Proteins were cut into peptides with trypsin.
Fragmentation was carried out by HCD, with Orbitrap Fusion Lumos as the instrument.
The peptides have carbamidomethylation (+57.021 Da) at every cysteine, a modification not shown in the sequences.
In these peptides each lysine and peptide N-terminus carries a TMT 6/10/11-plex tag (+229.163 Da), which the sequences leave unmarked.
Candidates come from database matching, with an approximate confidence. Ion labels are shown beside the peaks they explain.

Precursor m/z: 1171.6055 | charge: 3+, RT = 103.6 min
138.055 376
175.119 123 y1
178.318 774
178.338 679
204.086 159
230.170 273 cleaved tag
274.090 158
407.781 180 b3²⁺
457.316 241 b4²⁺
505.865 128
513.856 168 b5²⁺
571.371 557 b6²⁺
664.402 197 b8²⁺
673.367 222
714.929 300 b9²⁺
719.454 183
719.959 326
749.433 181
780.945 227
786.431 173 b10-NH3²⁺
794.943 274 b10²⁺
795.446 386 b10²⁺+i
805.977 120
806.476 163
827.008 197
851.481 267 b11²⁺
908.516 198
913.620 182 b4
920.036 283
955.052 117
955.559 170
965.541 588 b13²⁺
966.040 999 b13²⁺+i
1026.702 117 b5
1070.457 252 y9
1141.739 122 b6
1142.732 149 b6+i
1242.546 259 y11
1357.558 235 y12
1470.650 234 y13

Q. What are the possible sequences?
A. KQVVIDGETCLLDILDTAGQEEYSAMR
Confidence: secure, 99%

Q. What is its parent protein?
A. GTPase HRas (HRAS, P01112), residues 42 to 68; the same sequence is also encoded elsewhere (other genes: 2).

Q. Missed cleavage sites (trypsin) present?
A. 1, namely after K1.